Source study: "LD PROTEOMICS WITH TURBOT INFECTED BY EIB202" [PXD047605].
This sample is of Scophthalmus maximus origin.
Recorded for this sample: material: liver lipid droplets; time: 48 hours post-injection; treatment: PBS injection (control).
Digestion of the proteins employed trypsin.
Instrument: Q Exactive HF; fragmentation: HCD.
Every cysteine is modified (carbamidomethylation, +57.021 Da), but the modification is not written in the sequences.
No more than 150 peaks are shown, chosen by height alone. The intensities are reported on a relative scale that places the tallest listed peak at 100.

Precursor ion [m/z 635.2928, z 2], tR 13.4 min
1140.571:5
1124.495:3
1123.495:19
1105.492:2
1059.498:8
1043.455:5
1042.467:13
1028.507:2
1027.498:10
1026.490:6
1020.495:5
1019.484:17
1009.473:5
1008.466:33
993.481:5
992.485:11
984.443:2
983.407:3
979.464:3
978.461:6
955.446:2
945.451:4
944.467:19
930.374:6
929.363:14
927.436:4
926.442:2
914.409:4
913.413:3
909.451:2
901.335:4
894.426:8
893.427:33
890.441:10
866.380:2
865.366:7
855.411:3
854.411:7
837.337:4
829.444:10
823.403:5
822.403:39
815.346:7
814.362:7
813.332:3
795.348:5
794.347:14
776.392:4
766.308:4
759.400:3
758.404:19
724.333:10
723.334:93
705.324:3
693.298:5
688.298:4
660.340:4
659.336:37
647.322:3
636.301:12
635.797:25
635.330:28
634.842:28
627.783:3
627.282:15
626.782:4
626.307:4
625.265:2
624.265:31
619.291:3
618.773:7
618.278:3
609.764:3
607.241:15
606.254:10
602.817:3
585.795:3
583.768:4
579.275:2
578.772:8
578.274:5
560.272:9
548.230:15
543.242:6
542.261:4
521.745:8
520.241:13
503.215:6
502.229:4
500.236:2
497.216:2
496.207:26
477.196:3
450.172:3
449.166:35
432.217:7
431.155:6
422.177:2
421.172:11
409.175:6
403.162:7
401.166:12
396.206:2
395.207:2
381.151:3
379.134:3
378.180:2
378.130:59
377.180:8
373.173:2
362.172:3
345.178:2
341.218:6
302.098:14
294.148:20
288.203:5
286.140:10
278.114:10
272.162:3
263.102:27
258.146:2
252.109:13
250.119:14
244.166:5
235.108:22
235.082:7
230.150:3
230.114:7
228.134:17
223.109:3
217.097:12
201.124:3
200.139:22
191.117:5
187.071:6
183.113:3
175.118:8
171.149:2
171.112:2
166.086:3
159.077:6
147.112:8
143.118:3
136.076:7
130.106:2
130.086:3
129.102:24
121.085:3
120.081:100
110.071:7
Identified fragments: 147.11 y1 +K, 766.31 y6, 929.36 y7 +Y, 1042.47 y8 +I, 578.27 y9(2+) +L, 228.13 b2 +NL, 341.22 b3 +I, 129.10 y1-H2O, 130.09 y1-NH3, 865.37 y7-CH4SO, 200.14 a2, 626.78 p-NH3(2+), 136.08 Imm-Y, 130.11 y1-H2O+i, 930.37 y7+i
Top hit: NLIYENM(ox)DNK
Certainty: 90%
Calculated mass: 1268.5707 Da
Mass error: +0.3 ppm
Matched intensity: 10%
Observed mass: 1268.571 Da
Probable co-eluting peptide: FDDAVVQSDM(ox)K [z=2] - 263.10 b2, 294.15 y2, 378.13 b3, 409.18 y3, 449.17 b4, 496.21 y4, 624.27 y5, 723.33 y6, 822.40 y7, 1008.47 y9, 1123.50 y10